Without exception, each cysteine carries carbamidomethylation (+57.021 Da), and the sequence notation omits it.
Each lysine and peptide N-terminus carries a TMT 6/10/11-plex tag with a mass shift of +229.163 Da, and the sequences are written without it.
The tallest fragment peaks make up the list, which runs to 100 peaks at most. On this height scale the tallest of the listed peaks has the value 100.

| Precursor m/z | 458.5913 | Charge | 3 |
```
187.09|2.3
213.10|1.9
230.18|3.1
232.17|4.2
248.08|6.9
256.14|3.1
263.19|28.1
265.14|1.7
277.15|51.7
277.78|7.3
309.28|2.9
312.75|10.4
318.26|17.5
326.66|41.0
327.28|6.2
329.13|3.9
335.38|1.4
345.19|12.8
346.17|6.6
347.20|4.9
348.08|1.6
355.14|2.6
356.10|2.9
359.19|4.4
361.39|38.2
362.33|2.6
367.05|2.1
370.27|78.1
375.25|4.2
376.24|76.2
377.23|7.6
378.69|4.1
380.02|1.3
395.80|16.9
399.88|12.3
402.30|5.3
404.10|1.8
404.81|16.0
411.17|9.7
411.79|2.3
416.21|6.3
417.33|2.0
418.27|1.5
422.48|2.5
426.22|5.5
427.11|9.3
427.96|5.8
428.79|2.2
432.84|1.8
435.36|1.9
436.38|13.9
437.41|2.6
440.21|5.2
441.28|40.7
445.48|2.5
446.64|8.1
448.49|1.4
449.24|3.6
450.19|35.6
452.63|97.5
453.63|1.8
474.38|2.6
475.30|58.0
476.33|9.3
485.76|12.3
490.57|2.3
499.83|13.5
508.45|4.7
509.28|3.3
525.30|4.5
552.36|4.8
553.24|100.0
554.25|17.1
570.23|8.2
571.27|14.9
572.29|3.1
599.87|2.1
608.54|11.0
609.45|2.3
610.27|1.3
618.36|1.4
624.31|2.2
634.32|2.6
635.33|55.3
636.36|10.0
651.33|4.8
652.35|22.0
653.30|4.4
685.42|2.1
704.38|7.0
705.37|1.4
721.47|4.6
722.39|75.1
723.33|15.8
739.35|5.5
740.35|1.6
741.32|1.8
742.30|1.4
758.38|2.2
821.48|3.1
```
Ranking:
1. EGHVSCVK - almost certain
Modified residues: only the fixed ones | Intensity explained: 70% | Backbone bonds with an ion: 6 of 7 | Order not fixed by the main ion series: E1-G2
Fragment matches: y1 (376.24), y2 (475.30), y3 (635.33), y4 (722.39), y5 (821.48), y5 2+ (411.17), b2 (416.21), b3 (553.24), b3 2+ (277.15), b4 (652.35), b4 2+ (326.66), b5 (739.35), b5 2+ (370.27), b6 2+ (450.19), b7 2+ (499.83), b4-H2O (634.32), b6-H2O 2+ (441.28), a3 (525.30), b5-H2O 2+ or y4 2+ (361.39), p-H2O 3+ (452.63), y1 M+1 (377.23), b2 M+1 (417.33), y2 M+1 (476.33), b3 M+1 (554.25), y3 M+1 (636.36), b4 M+1 (653.30), y4 M+1 (723.33), b5 M+1 (740.35)

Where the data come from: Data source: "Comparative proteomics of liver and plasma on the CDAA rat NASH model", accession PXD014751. Organism: Rattus norvegicus. The proteins had been digested by trypsin. Measured on Orbitrap Fusion Lumos (CID). Fragment tolerance: 0.5 m/z.